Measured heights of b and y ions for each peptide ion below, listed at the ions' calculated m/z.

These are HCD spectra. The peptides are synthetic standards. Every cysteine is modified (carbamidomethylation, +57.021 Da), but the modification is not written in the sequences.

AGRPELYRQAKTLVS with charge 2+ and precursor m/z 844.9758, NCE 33
129.066	60	b2
285.167	999	b3
394.208	80	b7(2+)
472.259	130	b8(2+)
511.262	270	b5
536.288	90	b9(2+)
624.346	80	b6
635.854	250	b11(2+)
686.378	140	b12(2+)
742.920	450	b13(2+)
780.946	110	y13(2+)
792.454	939	b14(2+)
1065.605	100	y9
1142.607	160	b10
1178.689	220	y10
1404.785	719	y12

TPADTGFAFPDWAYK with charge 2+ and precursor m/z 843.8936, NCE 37
147.113	240	y1
199.108	400	b2
270.145	220	b3
310.176	470	y2
381.213	280	y3
385.172	370	b4
486.219	60	b5
543.241	30	b6
567.293	440	y4
682.320	110	y5
690.309	70	b7
761.346	140	b8
779.372	999	y6
793.370	30	y14(2+)
908.415	100	b9
926.441	320	y7
997.478	190	y8
1120.495	60	b11
1144.546	80	y9
1201.568	140	y10
1302.615	70	y11
1417.642	30	y12
1488.679	20	y13

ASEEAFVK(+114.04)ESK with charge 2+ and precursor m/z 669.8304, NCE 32
147.113	90	y1
159.076	170	b2
234.145	150	y2
288.119	120	b3
363.187	170	y3
417.162	240	b4
426.235	30	y6(2+)
488.199	130	b5
605.325	789	y4
635.267	40	b6
704.394	649	y5
851.462	999	y6
922.499	879	y7
1051.542	470	y8
1180.584	130	y9